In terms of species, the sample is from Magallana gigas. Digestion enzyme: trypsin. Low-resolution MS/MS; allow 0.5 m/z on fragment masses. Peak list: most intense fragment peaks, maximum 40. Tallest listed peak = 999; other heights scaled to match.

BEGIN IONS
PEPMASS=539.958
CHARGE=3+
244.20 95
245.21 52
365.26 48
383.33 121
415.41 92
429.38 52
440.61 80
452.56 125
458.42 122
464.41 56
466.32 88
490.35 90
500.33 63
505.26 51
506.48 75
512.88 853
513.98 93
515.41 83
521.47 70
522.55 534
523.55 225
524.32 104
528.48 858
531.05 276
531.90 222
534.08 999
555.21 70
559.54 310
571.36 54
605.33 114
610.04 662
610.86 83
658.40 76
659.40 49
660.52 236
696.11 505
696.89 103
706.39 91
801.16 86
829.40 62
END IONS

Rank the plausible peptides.
QVATTAGAM(ox)LSAAGKPK
Match confidence: 99%

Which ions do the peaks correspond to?
precursor-H2O^3+ at 534.08 | y(13)^2+ at 610.04 | y(15)^2+ at 696.11 | y(12)^2+ at 559.54 | y(14)^2+ at 660.52 | y(2) at 244.20 | b(9)-H2O^2+ at 415.41 | y(14)^3+ at 440.61 | y(7) at 658.40 | b(6)-NH3 at 555.21 | y(5) at 500.33 | b(9)-H2O at 829.40 | y(15)^3+ at 464.41 | y(6) at 571.36 | y(4) at 429.38